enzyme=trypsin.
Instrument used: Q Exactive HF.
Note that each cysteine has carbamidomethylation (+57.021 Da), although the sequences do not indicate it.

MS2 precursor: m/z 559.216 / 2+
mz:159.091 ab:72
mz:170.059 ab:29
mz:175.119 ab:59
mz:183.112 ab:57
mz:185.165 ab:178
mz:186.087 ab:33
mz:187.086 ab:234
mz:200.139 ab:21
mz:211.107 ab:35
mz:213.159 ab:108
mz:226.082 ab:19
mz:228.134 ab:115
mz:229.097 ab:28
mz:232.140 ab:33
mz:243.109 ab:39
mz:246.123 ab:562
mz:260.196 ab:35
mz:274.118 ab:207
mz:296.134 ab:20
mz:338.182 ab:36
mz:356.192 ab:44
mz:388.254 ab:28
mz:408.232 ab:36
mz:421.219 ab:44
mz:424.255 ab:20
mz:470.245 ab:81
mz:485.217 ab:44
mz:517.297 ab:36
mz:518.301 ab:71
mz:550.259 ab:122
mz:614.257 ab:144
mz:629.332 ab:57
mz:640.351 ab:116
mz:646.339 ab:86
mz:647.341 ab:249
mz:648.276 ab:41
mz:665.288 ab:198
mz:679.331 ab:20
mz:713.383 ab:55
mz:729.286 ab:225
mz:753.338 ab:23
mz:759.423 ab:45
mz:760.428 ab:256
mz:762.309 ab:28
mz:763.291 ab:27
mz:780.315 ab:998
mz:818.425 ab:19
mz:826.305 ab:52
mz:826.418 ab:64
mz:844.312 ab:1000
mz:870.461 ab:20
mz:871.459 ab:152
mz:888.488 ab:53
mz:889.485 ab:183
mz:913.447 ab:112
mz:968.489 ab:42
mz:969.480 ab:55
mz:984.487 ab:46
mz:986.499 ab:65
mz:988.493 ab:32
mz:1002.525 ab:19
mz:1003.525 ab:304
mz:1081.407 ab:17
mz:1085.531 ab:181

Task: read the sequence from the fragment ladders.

Charge 2+ and m/z 559.216 put the neutral mass of the precursor at 1116.417 Da.

Stepping through the y ions from the C-terminus, beginning from water plus a proton (19.018):
y1 175.119: +156.101 = R
y2 338.182: +163.063 = Y
y3 485.217: +147.035 = M(+15.99)
y4 614.257: +129.040 = E
y5 729.286: +115.029 = D
y6 844.312: +115.026 = D
Between the last y ion and the whole peptide (MH+): 273.11 = tentatively C(+57.02) + L/I, or S + W, order unknown

Partial sequence: (273.11 Da)DDEM[+15.9949]YR.

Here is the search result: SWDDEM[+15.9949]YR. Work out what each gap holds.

273.11 Da is SW, whose residues add up to 273.111.
Its calculated mass is 1116.418 Da, and the precursor gives 1116.417.

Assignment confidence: 99%
Marked peaks: Imm-W = 159.091 | y1 = 175.119 | a2 = 246.123 | b2 = 274.118 | y2 = 338.182 | y3-CH4SO = 421.219 | y3 = 485.217 | y4-CH4SO = 550.259 | y4 = 614.257 | y5-CH4SO = 665.288 | y5 = 729.286 | y6-CH4SO = 780.315 | y6-H2O = 826.305 | y6 = 844.312
Likely also present: VLVGQEETGHVTASGEGLTHGR, charge 4, m/z 559.28; its peaks: b2 = 213.159 | y2 = 232.140 | y4 = 470.245 | y6 = 640.351 | y8 = 826.418 | y9 = 913.447 | y10 = 984.487 | y11 = 1085.531